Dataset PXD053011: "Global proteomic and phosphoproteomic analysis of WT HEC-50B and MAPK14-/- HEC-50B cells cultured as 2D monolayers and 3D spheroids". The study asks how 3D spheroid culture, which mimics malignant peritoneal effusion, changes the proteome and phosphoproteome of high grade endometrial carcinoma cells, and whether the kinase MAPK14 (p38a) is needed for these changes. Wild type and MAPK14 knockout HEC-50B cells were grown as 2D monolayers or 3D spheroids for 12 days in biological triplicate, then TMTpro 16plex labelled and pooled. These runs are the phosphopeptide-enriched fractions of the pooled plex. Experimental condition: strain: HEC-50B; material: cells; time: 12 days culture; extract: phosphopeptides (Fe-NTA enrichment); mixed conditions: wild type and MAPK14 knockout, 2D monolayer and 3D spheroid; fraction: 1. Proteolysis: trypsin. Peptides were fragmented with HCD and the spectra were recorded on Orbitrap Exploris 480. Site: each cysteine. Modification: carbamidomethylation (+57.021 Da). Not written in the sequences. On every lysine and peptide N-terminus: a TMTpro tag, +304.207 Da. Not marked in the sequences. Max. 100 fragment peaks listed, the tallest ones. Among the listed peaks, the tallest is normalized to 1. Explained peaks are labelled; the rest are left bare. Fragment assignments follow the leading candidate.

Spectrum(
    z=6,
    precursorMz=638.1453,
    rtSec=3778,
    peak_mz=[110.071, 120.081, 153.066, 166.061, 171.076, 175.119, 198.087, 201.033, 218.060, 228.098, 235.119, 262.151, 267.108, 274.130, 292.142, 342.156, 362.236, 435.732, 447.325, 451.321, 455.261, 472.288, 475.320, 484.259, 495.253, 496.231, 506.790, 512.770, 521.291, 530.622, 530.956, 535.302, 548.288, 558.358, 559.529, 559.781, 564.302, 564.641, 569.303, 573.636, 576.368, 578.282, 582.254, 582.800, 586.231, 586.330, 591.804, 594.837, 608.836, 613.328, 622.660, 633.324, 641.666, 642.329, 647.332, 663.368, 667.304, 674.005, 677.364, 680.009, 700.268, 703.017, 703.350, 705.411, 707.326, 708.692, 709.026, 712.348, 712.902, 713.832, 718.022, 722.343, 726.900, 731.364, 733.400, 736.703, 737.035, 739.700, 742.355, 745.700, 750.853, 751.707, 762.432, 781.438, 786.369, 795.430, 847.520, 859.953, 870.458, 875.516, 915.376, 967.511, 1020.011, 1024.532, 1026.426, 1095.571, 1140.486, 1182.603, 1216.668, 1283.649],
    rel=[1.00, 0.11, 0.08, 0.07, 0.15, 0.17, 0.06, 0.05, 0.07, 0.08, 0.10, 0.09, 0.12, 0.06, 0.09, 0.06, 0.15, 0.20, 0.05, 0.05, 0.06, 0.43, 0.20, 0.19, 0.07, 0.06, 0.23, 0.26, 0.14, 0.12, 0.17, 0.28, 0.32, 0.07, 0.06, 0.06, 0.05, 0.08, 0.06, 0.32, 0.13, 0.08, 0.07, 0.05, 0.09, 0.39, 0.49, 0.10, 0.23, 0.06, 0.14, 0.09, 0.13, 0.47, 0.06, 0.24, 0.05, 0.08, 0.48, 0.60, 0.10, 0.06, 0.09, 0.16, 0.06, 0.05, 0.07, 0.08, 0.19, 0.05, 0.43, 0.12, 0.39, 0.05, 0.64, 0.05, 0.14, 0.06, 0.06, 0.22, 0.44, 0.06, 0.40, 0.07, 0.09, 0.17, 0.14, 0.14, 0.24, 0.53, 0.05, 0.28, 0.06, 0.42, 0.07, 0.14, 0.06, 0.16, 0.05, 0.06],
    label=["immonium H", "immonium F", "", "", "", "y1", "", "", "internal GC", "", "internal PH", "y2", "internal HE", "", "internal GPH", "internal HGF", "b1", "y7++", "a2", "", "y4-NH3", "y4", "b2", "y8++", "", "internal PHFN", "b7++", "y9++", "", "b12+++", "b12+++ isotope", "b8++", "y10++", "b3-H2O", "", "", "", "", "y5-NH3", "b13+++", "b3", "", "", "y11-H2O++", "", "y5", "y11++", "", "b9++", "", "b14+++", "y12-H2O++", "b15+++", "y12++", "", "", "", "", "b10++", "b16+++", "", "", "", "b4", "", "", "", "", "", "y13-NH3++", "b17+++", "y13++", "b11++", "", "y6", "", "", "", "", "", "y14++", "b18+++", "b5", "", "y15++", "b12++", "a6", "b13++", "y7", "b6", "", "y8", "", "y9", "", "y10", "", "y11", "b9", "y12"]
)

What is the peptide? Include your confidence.
GLTEGLHGFHVHEFGDNTAGCTSAGPHFNPLSR (99%)